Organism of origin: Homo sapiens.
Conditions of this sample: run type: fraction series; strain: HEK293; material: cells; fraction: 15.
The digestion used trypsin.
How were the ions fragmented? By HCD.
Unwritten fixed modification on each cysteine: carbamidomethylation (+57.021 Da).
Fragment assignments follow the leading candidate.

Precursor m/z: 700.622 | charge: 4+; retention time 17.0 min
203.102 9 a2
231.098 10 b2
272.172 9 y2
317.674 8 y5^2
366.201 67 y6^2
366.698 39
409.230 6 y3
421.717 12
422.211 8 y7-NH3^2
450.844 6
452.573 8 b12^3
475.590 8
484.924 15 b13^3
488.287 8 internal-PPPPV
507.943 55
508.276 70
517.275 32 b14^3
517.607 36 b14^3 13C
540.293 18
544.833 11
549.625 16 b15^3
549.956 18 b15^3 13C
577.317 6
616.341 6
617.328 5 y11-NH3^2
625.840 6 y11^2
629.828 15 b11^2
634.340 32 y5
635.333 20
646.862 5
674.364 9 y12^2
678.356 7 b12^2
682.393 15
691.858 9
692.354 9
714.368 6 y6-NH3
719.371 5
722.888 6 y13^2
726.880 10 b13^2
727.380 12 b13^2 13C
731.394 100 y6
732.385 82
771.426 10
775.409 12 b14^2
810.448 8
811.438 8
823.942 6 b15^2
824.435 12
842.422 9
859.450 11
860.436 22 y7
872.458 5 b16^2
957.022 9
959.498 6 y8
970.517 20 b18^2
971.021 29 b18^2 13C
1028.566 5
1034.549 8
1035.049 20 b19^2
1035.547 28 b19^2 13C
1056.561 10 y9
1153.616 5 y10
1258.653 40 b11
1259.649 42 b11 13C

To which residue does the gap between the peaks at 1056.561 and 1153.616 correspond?
Measured gap 97.055 versus residue mass 97.053: a match to proline (P).

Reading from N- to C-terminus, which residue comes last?
Arginine, i.e. R.

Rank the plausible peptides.
TEEQGIPRPLHPPPPPPVQ(deam)PPQHPR (near certain)

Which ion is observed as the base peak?
m/z 731.394 corresponds to y6, i.e. the last 6 residues (PPQHPR), charge 1+.